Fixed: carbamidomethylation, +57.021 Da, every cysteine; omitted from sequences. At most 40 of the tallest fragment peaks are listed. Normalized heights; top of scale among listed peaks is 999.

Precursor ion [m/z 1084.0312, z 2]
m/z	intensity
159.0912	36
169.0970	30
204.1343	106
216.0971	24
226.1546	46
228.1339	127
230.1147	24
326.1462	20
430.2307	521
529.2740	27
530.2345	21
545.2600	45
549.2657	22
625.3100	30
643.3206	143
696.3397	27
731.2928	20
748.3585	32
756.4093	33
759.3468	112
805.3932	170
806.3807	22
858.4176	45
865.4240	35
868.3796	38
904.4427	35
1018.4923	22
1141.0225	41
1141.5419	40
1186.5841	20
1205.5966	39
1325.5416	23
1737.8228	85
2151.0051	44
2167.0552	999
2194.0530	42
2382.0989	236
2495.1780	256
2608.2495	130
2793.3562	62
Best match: (-17.03)-QPPKDFGDLNTLVDVDPEGK, probability 0.90
Modified residues: cyclisation to pyroglutamate on the N-terminus
Chemical formula: C96H147N23O34
Bond coverage: 9 of 19
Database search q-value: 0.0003
Precursor neutral mass: 2166.048 Da
Residues whose order the peaks leave open: Q1-D5, G7-D8, N10-L12, D14-V15, P17-E18, G19-K20
Peak annotations: y2 +GK at 204.1343, y4 +PE at 430.2307, y5 +D at 545.2600, y7 +DV at 759.3468, y8 +V at 858.4176, y11 +NTL at 1186.5841, b5 at 549.2657, b6 +F at 696.3397, b8 +GD at 868.3796, b16 at 1737.8228, prec at 2167.0552

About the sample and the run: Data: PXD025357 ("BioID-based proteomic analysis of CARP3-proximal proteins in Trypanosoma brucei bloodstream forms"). The sample under study is from Trypanosoma brucei. The protease here was trypsin. Mass spectrometer used: Q Exactive. These are deconvoluted peaks, so an ion of higher charge, the precursor included, can appear at its 1+ m/z.